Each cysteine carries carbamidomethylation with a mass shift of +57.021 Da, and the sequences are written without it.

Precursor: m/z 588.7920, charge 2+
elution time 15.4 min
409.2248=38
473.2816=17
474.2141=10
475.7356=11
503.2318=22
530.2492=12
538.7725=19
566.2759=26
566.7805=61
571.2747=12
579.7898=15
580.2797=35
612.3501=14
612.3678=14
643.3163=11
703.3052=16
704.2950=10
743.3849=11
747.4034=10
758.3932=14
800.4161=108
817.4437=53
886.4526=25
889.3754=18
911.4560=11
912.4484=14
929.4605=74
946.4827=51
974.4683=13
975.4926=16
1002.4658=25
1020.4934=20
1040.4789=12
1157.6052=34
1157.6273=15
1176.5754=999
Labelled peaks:
  473.28 y4+
  817.44 y7+
  409.22 y7++
  946.48 y8+
  704.30 b6+
  889.38 b8+
  1002.47 b9+
  612.35 y5-NH3+
  800.42 y7-NH3+
  929.46 y8-NH3+
  974.47 a9+
  579.79 precursor-H2O++
  580.28 precursor-NH3++
  1176.58 precursor+
  474.21 internal EGMR
Suggested sequence: TEEGMRANIR
Match probability: 99%
Lower-ranked matches: none
Calculated mass: 1175.5717 Da
Error: -1.9 ppm
Bond coverage: 5 of 9
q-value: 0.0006
Taxon: Escherichia coli
Neutral mass: 1175.569 Da

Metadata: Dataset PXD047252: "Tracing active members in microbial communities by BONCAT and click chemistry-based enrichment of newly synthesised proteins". Species listed for the study: Saccharomyces cerevisiae and Escherichia coli str. K-12 substr. W3110. Sample details: extract: newly synthesised protein eluate (amino acid-blocked streptavidin beads). Peptides were generated by digestion with trypsin. Instrument = Bruker Daltonics timsTOF series.